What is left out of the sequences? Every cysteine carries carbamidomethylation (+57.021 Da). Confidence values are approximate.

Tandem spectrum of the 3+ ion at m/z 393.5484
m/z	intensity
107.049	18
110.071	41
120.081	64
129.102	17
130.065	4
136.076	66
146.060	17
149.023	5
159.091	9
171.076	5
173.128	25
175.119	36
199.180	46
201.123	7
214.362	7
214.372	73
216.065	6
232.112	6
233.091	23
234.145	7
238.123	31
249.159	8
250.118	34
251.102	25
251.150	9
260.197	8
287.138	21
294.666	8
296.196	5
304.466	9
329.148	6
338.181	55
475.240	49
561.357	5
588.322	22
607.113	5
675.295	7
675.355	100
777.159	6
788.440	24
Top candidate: NYLISIHYR, confident
Mods: none | Chemical formula: C55H83N15O14 | Precursor error: -0.9 ppm | Matched intensity: 55% | Cleavages seen: 6 of 8 | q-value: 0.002 | Neutral mass: 1177.623 Da
Assignments:
ion	m/z
y1 +R	175.119
y2 +Y	338.181
y3 +H	475.240
y3^2	238.123
y4 +I	588.322
y4^2	294.666
y5 +S	675.355
y6 +I	788.440
a2	250.118
internal IS-CO	173.128
internal IS	201.123
internal IH	251.150
H immonium	110.071
Y immonium	136.076

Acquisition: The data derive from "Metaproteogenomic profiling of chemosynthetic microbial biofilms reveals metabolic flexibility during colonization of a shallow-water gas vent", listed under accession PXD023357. Experimental condition: organism: microbial mat metagenome (Epsilon- and Gammaproteobacteria); material: filamentous microbial biofilm; setting: shallow-water marine gas vent, about 3 m depth; extract: total protein, Laemmli buffer and urea, in-gel trypsin digest; method: label-free nanoLC-MS/MS, C18, Q Exactive HF, data-dependent acquisition. Proteins were proteolysed with trypsin.